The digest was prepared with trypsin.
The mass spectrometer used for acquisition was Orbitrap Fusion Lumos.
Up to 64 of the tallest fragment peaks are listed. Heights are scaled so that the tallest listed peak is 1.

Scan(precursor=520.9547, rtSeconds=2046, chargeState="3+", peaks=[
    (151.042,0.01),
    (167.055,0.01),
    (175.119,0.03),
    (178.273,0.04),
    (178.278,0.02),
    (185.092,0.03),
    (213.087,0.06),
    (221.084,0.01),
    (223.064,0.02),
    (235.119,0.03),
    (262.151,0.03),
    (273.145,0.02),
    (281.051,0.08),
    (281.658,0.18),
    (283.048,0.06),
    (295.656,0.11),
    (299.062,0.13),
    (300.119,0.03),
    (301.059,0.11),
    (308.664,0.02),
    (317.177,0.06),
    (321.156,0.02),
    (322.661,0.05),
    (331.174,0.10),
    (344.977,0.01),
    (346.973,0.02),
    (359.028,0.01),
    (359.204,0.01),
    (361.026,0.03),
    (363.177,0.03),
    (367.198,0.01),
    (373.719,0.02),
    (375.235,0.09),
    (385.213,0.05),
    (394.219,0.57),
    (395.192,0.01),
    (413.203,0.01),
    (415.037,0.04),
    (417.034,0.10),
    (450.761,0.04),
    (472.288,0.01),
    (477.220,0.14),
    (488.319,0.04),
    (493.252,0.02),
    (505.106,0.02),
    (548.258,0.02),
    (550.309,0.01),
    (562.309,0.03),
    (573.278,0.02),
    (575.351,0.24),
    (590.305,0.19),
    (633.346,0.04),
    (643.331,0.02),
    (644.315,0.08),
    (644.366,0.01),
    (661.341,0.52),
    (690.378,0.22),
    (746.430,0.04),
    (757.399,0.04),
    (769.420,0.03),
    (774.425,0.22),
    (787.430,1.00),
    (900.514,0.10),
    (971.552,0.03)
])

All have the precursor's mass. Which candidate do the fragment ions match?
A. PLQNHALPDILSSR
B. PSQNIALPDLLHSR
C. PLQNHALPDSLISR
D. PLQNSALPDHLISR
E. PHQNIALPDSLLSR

E, which is PHQNIALPDSLLSR. b and y ions matched to peaks: 15 for A, 3 for B, 16 for C, 4 for D and 19 for E.

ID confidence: almost certain, 99%
Peak annotations: [(175.119, "y1+"), (185.092, "internal PD-CO"), (213.087, "internal PD"), (235.119, "b2+"), (262.151, "y2+"), (295.656, "b5++"), (300.119, "internal PDS"), (322.661, "b6-NH3++"), (331.174, "b6++"), (363.177, "b3+"), (375.235, "y3+"), (385.213, "y7-H2O++"), (394.219, "y7++"), (413.203, "internal LPDS"), (450.761, "y8++"), (477.220, "b4+"), (488.319, "y4+"), (493.252, "internal HQNI"), (562.309, "a5+"), (573.278, "b5-NH3+"), (575.351, "y5+"), (590.305, "b5+"), (633.346, "a6+"), (643.331, "b6-H2O+"), (644.315, "b6-NH3+"), (661.341, "b6+"), (690.378, "y6+"), (746.430, "a7+"), (757.399, "b7-NH3+"), (769.420, "y7-H2O+"), (774.425, "b7+"), (787.430, "y7+"), (900.514, "y8+"), (971.552, "y9+")]